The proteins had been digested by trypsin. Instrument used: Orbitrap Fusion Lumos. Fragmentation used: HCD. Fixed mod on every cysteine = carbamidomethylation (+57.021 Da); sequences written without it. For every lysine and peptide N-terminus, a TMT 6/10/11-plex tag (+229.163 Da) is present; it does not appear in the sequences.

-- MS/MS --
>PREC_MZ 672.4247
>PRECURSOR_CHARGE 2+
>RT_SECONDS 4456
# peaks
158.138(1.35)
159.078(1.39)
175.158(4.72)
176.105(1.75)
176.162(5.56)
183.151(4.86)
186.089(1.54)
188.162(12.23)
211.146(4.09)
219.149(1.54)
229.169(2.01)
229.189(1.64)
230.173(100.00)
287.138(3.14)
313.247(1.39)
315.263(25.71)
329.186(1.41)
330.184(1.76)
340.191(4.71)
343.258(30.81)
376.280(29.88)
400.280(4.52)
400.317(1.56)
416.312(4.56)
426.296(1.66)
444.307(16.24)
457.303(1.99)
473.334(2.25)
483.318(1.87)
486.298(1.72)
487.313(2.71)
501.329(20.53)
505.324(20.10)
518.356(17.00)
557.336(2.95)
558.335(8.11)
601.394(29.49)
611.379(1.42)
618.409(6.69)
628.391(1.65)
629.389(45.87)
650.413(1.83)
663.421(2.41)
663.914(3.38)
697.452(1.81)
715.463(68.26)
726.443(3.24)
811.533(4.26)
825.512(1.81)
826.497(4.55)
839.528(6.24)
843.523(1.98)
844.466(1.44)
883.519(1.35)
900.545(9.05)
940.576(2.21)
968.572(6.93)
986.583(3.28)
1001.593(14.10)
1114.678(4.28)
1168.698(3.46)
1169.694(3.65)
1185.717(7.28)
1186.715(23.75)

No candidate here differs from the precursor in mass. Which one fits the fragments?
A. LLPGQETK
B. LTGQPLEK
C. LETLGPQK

LTGQPLEK, choice B.

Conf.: 99%
Matched peaks: 159.078 (int TG), 183.151 (int PL-28), 186.089 (int GQ), 211.146 (int PL), 230.173 (tag ion), 287.138 (int TGQ), 315.263 (a1), 340.191 (int PLE), 343.258 (b1), 376.280 (y1), 416.312 (a2), 426.296 (b2-18), 444.307 (b2), 473.334 (a3), 483.318 (b3-18), 487.313 (y2-18), 501.329 (b3), 505.324 (y2), 601.394 (a4), 611.379 (b4-18), 618.409 (y3), 629.389 (b4), 663.421 (prec-18^2+), 663.914 (prec-17^2+), 697.452 (y4-18), 715.463 (y4), 726.443 (b5), 811.533 (a6), 825.512 (y5-18), 826.497 (y5-17), 839.528 (b6), 843.523 (y5), 883.519 (y6-17), 900.545 (y6), 940.576 (a7), 968.572 (b7), 1001.593 (y7)